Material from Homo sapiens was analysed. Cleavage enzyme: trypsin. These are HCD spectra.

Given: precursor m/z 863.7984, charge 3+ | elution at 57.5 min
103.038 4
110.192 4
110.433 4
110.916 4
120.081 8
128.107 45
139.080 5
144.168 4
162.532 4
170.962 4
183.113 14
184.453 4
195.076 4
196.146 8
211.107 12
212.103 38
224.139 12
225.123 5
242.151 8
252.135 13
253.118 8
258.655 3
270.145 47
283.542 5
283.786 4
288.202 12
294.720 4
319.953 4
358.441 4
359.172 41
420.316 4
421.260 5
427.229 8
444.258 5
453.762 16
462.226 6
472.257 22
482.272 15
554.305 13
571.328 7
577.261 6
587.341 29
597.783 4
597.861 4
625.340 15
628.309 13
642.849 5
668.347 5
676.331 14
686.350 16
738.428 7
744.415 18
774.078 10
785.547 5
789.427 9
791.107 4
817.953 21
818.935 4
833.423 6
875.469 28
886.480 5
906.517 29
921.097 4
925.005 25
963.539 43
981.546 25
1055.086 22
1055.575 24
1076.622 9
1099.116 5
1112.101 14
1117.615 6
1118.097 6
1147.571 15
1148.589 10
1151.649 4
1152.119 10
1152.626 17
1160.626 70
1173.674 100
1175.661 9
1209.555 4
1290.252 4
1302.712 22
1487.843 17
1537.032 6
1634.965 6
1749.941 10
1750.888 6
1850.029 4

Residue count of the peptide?
The peptide is 23 residues long.

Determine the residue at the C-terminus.
Arginine (R)

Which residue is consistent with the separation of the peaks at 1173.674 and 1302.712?
For a gap of 129.038, the match is glutamate (E), with residue mass 129.043.

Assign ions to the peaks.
{"1173.674": "y11", "1160.626": "y21^2", "270.145": "b2", "128.107": "a1", "963.539": "y9", "359.172": "internal PNF", "212.103": "internal NP", "587.341": "y11^2", "906.517": "y8", "875.469": "y16^2", "981.546": "y18^2", "925.005": "y17^2", "472.257": "internal PNFL", "1055.086": "y19^2", "1302.712": "y12", "817.953": "y15^2", "744.415": "y14^2", "1152.626": "y21-NH3^2 isotope", "1487.843": "y14", "686.350": "internal PNFLVD", "453.762": "y8^2", "482.272": "y9^2", "625.340": "y5", "1112.101": "y20^2", "628.309": "b5", "252.135": "b2-H2O", "554.305": "y4", "288.202": "y2", "1152.119": "y21-NH3^2", "1749.941": "y16", "1076.622": "y10", "253.118": "b2-NH3", "242.151": "a2", "120.081": "immonium F", "738.428": "y6", "571.328": "internal PNFLV"}

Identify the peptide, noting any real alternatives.
[Acetyl]-LNPNFLVDFGKEPLGPALAHELR
Probability: 99%

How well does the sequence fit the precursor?
With a calculated m/z of 863.7990, the error comes to -0.7 ppm.

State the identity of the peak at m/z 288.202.
Ion: y2. m/z: 288.202. Corresponds to the last 2 residues (LR), charge 1+.

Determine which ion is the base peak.
For m/z 1173.674, the assignment is y11: the last 11 residues (PLGPALAHELR), charge 1+.

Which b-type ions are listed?
b2 and b5.